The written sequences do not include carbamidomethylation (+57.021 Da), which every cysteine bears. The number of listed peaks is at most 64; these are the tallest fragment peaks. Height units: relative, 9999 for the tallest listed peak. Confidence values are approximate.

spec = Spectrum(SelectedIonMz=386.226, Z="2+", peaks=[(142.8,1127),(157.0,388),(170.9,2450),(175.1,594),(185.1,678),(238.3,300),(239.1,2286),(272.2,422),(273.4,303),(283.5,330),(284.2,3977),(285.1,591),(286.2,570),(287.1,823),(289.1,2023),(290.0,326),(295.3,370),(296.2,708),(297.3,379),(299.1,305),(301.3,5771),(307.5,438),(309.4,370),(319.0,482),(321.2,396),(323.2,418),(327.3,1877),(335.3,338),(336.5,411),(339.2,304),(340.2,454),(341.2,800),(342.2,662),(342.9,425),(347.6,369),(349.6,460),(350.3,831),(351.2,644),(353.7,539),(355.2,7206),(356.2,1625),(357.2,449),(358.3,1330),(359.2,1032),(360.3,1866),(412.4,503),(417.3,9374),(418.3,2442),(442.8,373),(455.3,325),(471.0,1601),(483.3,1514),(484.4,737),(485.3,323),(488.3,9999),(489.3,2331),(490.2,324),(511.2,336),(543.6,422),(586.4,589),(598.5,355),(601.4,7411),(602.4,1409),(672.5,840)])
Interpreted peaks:
ion	m/z
y3 +QGR	360.3
y4 +G	417.3
y5 +A	488.3
y6 +I	601.4
y6^2+	301.3
b2 +K[+42.0106]I	284.2
b3 +A	355.2
b4 +G	412.4
a3	327.3
b3 isotope	356.2
y4 isotope	418.3
y5 isotope	489.3
y6 isotope	602.4
Ranking:
- K[+42.0106]IAGQGR, 95%
Modifications: acetylation on K1
Molecular formula: C32H58N12O10
Calculated monoisotopic mass: 770.4399 Da
Intensity explained: 62%
Cleavages seen: 4 of 6

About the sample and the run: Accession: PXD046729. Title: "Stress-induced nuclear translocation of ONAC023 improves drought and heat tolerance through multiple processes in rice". The analysed material came from Oryza sativa. The study asks how the rice NAC transcription factor ONAC023 is moved into the nucleus under drought and heat stress. Anti-FLAG immunoprecipitation followed by mass spectrometry was done on seedlings of a line overexpressing FLAG-tagged ONAC023 and on wild-type seedlings, after drought or heat stress, in two repeats, to find interacting proteins. Seedlings crosslinked with EGS and formaldehyde, proteins extracted and immunoprecipitated with anti-FLAG magnetic beads, eluted, briefly run on SDS-PAGE, in-gel trypsin digestion; LC-MS/MS on Orbitrap Velos Pro. Conditions of this sample: strain: Zhonghua 11 (japonica); material: seedlings; extract: anti-FLAG immunoprecipitation, in-gel trypsin digest. Acquired on LTQ Orbitrap Velos. Fragment tolerance: 0.5 m/z.